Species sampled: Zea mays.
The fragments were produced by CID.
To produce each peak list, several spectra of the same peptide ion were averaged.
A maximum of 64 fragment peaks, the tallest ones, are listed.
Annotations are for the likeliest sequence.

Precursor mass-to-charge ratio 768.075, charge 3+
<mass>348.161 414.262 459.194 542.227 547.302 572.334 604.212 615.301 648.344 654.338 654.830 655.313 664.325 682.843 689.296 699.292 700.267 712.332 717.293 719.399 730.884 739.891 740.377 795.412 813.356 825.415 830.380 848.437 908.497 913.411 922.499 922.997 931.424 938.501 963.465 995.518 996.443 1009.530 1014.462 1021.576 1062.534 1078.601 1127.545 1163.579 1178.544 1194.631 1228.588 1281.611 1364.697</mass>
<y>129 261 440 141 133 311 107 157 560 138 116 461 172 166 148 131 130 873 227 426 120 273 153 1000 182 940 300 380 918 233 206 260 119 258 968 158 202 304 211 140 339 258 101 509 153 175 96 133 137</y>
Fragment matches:
* 795.412 = y7
* 825.415 = b8
* 908.497 = y8
* 712.332 = b7
* 648.344 = y6
* 655.313 = b6
* 459.194 = b4
* 922.997 = y18^2+ iso1
* 938.501 = b9
* 1078.601 = y10
* 922.499 = y18^2+
* 682.843 = y13^2+
* 995.518 = b10
* 1021.576 = y9
* 654.338 = y12^2+
* 1364.697 = y13
* 547.302 = y5
* 1281.611 = b13
* 730.884 = y14-17^2+
* 654.830 = y12^2+ iso1
Proposed peptide: IC(+57.02)GQPVGIIGNN(+0.98)GILFTESALK, probable, 85%; else IC(+57.02)GQPVGIIGN(+0.98)NGILFTESALK, outside chance, 15%
Formula: C102H168N26O32S
Intensity explained: 51%
Bond coverage: 12 of 21